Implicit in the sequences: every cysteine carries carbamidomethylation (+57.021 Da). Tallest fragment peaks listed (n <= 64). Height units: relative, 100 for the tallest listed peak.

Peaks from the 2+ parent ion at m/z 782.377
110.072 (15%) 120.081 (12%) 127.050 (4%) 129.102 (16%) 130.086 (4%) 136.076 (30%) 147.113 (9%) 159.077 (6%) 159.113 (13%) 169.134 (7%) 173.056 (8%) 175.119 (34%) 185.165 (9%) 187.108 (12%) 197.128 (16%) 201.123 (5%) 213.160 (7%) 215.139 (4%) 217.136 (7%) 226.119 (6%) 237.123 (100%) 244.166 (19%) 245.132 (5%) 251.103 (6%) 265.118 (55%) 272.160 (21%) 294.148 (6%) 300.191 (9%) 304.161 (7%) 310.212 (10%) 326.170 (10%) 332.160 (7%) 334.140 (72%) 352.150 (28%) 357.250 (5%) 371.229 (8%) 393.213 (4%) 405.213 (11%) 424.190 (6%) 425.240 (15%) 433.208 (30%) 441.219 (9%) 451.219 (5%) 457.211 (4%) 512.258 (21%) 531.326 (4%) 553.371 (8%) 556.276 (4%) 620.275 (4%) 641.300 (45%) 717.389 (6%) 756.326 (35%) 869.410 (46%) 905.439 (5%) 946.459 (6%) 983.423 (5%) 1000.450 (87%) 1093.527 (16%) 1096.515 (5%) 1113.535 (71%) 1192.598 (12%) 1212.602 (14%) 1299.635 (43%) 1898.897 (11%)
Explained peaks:
y1 175.119
y2 304.161
y3 441.219
y4 512.258
y5 641.300
y6 756.326
y7 869.410
y8 1000.450
y9 1113.535
y10 1212.602
y11 1299.635
b2 265.118
b3 352.150
b4 451.219
y3-NH3 424.190
y8-NH3 983.423
y9-NH3 1096.515
b3-H2O 334.140
b4-H2O 433.208
b8-H2O 905.439
a2 237.123
internal SV-CO 159.113
internal VI-CO 185.165
internal SV 187.108
internal VI 213.160
internal IM-CO 217.136
internal IM 245.132
internal YS 251.103
internal SVI 300.191
immonium H 110.072
immonium Y 136.076
Assignment: TYSVIMLDEAHER (almost certain)
Chemical formula: C67H106N18O23S; Share of listed intensity explained: 74%

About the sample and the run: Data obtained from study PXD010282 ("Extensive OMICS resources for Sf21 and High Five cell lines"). Organisms in this study: Spodoptera frugiperda and Trichoplusia ni. The sample: strain: Sf21; material: cells; extract: tryptic peptides, high pH reversed-phase prefractionated; method: MaxQuant Andromeda peak list, HCD FTMS. Peptides were generated by digestion with trypsin. These are deconvoluted peaks, so an ion of higher charge, the precursor included, can appear at its 1+ m/z.